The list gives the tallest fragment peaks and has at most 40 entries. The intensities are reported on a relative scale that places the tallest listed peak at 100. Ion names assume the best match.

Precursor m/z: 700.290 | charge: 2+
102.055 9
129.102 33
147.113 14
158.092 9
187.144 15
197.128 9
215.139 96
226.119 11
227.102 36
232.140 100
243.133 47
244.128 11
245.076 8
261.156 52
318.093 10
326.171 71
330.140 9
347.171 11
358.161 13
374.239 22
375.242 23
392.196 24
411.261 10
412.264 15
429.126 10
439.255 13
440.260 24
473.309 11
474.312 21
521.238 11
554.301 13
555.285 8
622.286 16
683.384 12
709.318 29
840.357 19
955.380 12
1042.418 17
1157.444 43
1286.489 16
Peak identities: a2 215.139; y2 261.156; b2 243.133; y10 1157.444; y1-18 129.102; y6 709.318; y3 392.196; y7 840.357; y9 1042.418; y11 1286.489; y5 622.286; y1 147.113; b3 358.161; y8 955.380; y2-17 244.128; y4 521.238; internal DSD 318.093; immonium E 102.055; internal ED 245.076
Hits:
1. IEDSDMSTEMNK, 99%
Mods: none; Theoretical neutral mass: 1398.5643 Da; Intensity explained: 52%; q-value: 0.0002; Species: Saccharomyces cerevisiae; Observed mass: 1398.565 Da

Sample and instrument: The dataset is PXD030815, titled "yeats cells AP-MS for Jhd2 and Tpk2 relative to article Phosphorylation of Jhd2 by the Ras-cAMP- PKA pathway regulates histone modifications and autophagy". The sample was sourced from Saccharomyces cerevisiae. The study asks how glucose availability, via the Ras-cAMP-PKA pathway, regulates histone H3K4 trimethylation through phosphorylation of the demethylase Jhd2 by the PKA subunit Tpk2. Affinity purification-mass spectrometry of tagged Jhd2 and Tpk2 from yeast was used to find interacting proteins and to map Jhd2 phosphorylation sites (S321, S340). Sample details: material: affinity-purified protein complexes from cell lysate; medium: YPD rich medium; time: grown to OD600 1.0; extract: anti-FLAG or IgG bead affinity purification, on-bead trypsin digest. Digestion of the proteins employed trypsin. These are HCD spectra acquired on Q Exactive HF.